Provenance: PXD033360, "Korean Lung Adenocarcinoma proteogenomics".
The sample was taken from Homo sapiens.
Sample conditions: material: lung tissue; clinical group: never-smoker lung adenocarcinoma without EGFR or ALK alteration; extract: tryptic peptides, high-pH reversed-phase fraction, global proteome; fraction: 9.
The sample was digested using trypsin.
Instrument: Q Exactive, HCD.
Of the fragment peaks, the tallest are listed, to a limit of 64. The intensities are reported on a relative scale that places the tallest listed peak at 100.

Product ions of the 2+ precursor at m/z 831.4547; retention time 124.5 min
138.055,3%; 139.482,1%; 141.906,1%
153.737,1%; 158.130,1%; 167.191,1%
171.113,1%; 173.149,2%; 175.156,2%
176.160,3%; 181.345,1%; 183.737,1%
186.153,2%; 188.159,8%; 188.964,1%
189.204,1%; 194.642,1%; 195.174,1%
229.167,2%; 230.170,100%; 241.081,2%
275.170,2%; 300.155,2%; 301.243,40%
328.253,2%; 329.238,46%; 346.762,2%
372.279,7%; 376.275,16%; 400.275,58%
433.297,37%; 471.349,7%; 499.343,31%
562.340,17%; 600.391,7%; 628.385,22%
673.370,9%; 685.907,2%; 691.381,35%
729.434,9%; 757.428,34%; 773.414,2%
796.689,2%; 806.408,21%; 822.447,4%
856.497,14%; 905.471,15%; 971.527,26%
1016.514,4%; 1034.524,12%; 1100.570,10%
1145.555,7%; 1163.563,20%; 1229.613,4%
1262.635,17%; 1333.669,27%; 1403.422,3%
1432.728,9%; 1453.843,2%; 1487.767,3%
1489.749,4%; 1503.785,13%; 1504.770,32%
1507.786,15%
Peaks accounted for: 171.113: internal AV, 230.170: cleaved tag, 300.155: internal AVE, 301.243: a1, 329.238: b1, 372.279: a2, 376.275: y1, 400.275: b2, 433.297: y2, 471.349: a3, 499.343: b3, 562.340: y3, 600.391: a4, 628.385: b4, 673.370: y4-H2O, 691.381: y4, 729.434: a5, 757.428: b5, 806.408: y5, 822.447: p-H2O++, 856.497: b6, 905.471: y6, 971.527: b7, 1016.514: y7-H2O, 1034.524: y7, 1100.570: b8, 1145.555: y8-H2O, 1163.563: y8, 1229.613: b9, 1262.635: y9, 1333.669: y10
Suggested sequence: (tmt)-VAVEEVDEEGK(tmt), almost certain
Formula: C66[13C]8H122N14[15N]2O26; Calculated monoisotopic mass: 1660.8925 Da; Explained intensity: 84%; Bond coverage: 10 of 10; Protein: Prelamin-A/C (LMNA, P02545); Protein positions: 440-450; Species: Homo sapiens; Residues whose order the peaks leave open: none